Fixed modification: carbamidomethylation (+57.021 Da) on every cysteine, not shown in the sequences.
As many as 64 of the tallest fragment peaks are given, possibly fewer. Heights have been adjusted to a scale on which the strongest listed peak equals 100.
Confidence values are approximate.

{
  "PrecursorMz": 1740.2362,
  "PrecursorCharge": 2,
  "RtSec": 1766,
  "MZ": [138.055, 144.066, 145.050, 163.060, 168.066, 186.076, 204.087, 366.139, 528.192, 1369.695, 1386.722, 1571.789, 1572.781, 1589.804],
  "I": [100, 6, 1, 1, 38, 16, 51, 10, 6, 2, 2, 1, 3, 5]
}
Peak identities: -
Interpretation: unknown

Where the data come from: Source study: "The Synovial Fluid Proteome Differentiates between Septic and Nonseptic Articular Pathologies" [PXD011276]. The sample under study is from Equus caballus. Sample conditions: material: synovial fluid; health: healthy; collection: post mortem, abattoir; extract: ProteoMiner low-abundance protein enrichment, on-bead tryptic digest. Cleaved with trypsin. These spectra were measured on Q Exactive.